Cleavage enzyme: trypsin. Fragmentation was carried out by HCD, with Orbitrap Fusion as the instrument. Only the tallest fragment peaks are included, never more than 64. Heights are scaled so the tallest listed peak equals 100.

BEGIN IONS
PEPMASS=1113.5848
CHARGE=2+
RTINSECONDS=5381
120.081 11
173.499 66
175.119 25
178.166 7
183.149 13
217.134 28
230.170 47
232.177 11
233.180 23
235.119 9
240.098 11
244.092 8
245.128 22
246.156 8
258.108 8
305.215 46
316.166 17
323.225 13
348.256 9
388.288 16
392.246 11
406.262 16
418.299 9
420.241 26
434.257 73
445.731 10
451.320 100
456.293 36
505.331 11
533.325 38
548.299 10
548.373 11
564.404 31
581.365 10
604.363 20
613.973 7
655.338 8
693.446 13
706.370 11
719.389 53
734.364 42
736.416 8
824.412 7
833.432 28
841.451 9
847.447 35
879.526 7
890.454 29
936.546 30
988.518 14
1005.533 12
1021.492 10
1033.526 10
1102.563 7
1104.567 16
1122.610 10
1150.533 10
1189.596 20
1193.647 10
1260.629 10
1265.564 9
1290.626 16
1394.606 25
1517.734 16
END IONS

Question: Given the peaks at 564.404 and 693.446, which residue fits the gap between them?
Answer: Peak-to-peak difference 129.042; matches glutamate (E), residue mass 129.043.

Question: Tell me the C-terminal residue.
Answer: Lysine [K].

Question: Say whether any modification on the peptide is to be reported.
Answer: Affirmative: a TMTpro tag on the N-terminus and a TMTpro tag on K14.

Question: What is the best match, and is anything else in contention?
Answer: {"[+304.2071]-EVADQWAADGWELK[+304.2071]": "99%"}

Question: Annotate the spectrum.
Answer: y1 (451.320) | y2 (564.404) | y3 (693.446) | y4 (879.526) | y5 (936.546) | y7 (1122.610) | y8 (1193.647) | b1 (434.257) | b2 (533.325) | b3 (604.363) | b4 (719.389) | b5 (847.447) | b6 (1033.526) | b7 (1104.567) | b9 (1290.626) | a1 (406.262) | a2 (505.331) | a6 (1005.533) | internal ADG (244.092) | internal AAD (258.108) | cleaved tag (305.215)

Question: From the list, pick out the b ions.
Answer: b1, b2, b3, b4, b5, b6, b7 and b9.

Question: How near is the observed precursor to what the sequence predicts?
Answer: Calc. m/z 1113.5880, error -2.8 ppm.

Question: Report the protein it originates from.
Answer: Calmegin (Clgn, D3ZFS2), residues 434 to 447.

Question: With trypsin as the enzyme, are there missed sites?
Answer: The peptide contains none.